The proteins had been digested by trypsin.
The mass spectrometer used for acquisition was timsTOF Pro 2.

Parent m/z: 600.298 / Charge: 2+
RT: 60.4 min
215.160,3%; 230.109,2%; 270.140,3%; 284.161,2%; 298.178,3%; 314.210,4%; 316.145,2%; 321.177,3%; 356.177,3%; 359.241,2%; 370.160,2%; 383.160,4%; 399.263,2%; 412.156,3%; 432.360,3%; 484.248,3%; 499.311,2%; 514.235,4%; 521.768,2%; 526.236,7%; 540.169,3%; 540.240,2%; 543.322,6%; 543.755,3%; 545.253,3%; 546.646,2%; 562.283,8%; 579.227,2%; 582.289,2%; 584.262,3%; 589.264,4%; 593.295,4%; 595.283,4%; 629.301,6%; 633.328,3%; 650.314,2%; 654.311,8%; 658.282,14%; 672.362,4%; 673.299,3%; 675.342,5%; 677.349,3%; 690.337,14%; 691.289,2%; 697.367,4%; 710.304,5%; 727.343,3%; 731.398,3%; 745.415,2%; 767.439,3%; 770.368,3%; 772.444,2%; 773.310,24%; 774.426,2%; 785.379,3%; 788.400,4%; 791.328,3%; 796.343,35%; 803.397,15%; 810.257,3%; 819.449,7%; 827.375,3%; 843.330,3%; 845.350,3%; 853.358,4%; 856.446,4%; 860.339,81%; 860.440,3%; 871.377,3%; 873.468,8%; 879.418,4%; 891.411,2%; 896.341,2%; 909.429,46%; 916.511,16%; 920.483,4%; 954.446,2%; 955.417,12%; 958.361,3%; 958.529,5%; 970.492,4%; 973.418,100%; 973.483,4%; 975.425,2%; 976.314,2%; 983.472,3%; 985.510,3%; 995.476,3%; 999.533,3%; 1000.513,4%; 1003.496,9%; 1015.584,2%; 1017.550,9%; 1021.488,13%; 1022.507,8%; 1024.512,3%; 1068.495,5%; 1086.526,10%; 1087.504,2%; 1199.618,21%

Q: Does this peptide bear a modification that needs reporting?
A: Modified: yes (oxidation on M6 and oxidation to kynurenine on W7).

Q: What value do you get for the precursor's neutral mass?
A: Mass (neutral) 1198.581 Da, computed as (m/z − 1.00728) × 2.

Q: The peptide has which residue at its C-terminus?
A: That is lysine (K).

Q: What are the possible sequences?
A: {"LLLSDM[+15.9949]W[+3.9949]SSK": "highly likely"}

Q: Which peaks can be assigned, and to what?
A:
y3 +SSK: 321.18
y5 +M[+15.9949]W[+3.9949]: 658.28
y6 +D: 773.31
y7 +S: 860.34
y8 +L: 973.42
y9 +L: 1086.53
y9(2+): 543.76
b7: 879.42
y7-CH4SO: 796.34
y7-NH3: 843.33
y8-CH4SO: 909.43
y8-H2O: 955.42
y9-CH4SO: 1022.51
y9-H2O: 1068.50
SDM[+15.9949]W[+3.9949] internal: 540.17

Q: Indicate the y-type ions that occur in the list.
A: y3, y5, y6, y7, y8 and y9.

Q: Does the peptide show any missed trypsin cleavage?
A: None.

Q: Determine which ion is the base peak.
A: The peak at m/z 973.418 is y8: the last 8 residues (LSDMWSSK), charge 1+.